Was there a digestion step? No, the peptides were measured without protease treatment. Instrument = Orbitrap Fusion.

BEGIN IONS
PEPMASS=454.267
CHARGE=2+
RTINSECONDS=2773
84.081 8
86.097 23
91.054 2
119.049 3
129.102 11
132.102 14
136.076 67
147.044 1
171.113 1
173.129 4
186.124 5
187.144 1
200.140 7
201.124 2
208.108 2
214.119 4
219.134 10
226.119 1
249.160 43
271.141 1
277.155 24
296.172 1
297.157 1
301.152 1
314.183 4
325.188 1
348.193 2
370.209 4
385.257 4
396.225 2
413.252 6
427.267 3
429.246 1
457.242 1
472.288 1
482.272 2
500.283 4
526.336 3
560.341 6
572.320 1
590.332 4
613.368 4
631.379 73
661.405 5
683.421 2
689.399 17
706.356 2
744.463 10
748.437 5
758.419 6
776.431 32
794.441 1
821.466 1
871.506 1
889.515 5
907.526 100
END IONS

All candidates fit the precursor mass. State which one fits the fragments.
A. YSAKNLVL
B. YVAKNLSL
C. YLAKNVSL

YLAKNVSL, candidate C.

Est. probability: 99%
What each peak is:
  84.081 immonium K-NH3
  86.097 immonium L/I
  132.102 y1
  136.076 immonium Y
  186.124 int NV-CO
  200.140 int AK
  201.124 y2-H2O
  214.119 int NV
  219.134 y2
  249.160 a2
  277.155 b2
  301.152 int NVS
  314.183 int AKN
  348.193 b3
  413.252 int AKNV
  427.267 int LAKN
  429.246 int KNVS
  560.341 y5
  572.320 b5-H2O
  590.332 b5
  613.368 y6-H2O
  631.379 y6
  661.405 a6
  689.399 b6
  744.463 y7
  748.437 a7
  758.419 b7-H2O
  776.431 b7
  907.526 parent